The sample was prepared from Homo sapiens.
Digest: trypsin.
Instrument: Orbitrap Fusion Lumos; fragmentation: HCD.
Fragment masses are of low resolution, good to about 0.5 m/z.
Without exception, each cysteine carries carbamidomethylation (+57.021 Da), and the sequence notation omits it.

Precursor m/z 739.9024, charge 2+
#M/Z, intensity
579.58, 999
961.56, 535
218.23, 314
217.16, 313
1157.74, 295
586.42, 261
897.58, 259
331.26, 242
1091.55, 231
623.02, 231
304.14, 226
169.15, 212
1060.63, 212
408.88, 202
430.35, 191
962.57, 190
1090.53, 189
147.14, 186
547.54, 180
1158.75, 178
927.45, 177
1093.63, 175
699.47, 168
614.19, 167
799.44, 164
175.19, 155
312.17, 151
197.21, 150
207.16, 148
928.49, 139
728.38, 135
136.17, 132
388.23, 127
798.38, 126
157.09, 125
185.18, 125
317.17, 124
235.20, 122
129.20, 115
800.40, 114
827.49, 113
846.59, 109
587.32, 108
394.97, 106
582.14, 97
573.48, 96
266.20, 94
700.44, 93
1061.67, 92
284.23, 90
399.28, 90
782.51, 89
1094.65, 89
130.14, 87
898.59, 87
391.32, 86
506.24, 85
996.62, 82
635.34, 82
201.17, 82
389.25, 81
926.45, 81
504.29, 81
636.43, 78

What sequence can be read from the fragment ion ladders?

Neutral precursor mass: 1477.790 Da, from m/z 739.9024 at charge 2+.

y series, C-terminal end first, starting from the mass of water plus a proton (19.018):
y1 147.14: +128.12 = K/Q
y2 218.23: +71.09 = A
y3 331.26: +113.03 = L/I
y4 430.35: +99.09 = V
y? 586.42: +156.07 = a gap consistent with R, or G + V
y? 699.47: +113.05 = L/I
y? 846.59: +147.12 = a gap consistent with F, or M(+15.99)
y? 961.56: +114.97 = D
y? 1060.63: +99.07 = V
y? 1157.74: +97.11 = P
From the final y ion to the full peptide (MH+): 321.06 = a gap, left open

Combined: <gap 321.06>PVD<gap 147.12>L<gap 156.07>VLA(K/Q). These steps give only the mass of each gap. Read L as L or I.

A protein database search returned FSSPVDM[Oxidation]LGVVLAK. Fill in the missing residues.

321.06 Da is FSS, whose residues add up to 321.132.
147.12 Da is M[Oxidation], whose residues add up to 147.035.
156.07 Da is GV, whose residues add up to 156.090.
Peptide mass: 1477.785 Da (calculated).

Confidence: 99%
Labelled peaks: 147.14: y1 | 218.23: y2 | 331.26: y3 | 430.35: y4 | 586.42: y6 | 699.47: y7 | 846.59: y8 | 961.56: y9 | 1060.63: y10 | 1157.74: y11 | 579.58: y11 2+ | 623.02: y12 2+ | 235.20: b2 | 129.20: y1-H2O | 201.17: y2-NH3 | 217.16: b2-H2O | 304.14: b3-H2O | 207.16: a2 | 391.32: a4 | 587.32: y6 M+1 | 700.44: y7 M+1 | 962.57: y9 M+1 | 1061.67: y10 M+1 | 1158.75: y11 M+1